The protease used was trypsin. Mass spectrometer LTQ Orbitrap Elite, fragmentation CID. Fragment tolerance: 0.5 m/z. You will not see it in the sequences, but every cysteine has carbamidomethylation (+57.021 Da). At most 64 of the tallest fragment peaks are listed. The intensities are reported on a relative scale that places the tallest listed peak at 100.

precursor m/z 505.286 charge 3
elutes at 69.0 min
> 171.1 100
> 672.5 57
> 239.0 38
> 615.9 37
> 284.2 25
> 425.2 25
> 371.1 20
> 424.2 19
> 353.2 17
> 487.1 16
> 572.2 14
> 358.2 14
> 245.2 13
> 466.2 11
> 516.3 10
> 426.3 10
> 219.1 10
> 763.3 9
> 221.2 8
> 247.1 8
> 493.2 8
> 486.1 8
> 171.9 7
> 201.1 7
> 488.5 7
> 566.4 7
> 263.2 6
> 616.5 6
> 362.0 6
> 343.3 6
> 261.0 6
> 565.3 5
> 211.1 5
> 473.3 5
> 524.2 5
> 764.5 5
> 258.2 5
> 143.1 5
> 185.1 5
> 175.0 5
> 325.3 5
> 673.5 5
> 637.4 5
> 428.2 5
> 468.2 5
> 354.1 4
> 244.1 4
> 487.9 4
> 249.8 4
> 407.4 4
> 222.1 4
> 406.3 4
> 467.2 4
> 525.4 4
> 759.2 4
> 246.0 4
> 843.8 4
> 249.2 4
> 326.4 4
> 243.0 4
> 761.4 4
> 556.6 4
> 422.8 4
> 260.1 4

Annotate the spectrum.
m/z 175.0: y1 +R
m/z 473.3: y4 +GIK
m/z 572.2: y11^2
m/z 615.9: y12^2 +S
m/z 672.5: y13^2 +I
m/z 171.1: b2 +VA
m/z 284.2: b3 +I
m/z 371.1: b4 +S
m/z 428.2: b5 +G
m/z 353.2: b4-H2O
m/z 354.1: b4-H2O M+1

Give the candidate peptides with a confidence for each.
1. VAISGQDADLAGIKR (secure)

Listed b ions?
b2, b3, b4 and b5.

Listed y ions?
y1, y4, y11, y12 and y13.

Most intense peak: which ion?
Assignment for m/z 171.1: b2, i.e. the first 2 residues (VA), charge 1+.